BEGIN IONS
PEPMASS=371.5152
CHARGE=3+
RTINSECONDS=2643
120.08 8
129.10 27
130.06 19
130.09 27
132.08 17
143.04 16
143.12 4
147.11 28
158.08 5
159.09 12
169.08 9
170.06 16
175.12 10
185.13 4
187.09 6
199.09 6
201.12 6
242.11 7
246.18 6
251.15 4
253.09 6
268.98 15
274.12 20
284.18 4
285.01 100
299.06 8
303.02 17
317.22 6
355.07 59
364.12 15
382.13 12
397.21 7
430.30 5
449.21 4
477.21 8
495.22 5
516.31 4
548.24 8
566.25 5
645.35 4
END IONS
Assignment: DWEDHLAVK
Reliability: very strong
Lower-ranked matches: none
Mods: none | Formula: C50H73N13O16 | Monoisotopic mass: 1111.5298 Da | Matched intensity: 31% | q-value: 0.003 | Source protein: Heat shock protein HSP 90-beta (Hsp90ab1, P11499) | Residues: 311-319 | Organism: Mus musculus | Specificity: one end was not made by the enzyme
Identified fragments: {"147.11": "y1", "246.18": "y2", "317.22": "y3", "430.30": "y4", "284.18": "y5++", "129.10": "y1-H2O", "130.09": "y1-NH3", "397.21": "y7-H2O++", "274.12": "a2", "364.12": "int EDH-H2O", "382.13": "int EDH", "495.22": "int EDHL", "159.09": "imm. W"}

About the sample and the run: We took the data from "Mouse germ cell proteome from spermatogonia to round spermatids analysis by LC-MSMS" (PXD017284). Source organism: Mus musculus. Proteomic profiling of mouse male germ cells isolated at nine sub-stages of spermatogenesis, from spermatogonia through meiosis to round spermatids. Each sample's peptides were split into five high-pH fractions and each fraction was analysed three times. The protease used was trypsin. The peptide ions were fragmented by HCD; the mass spectrometer was Q Exactive HF.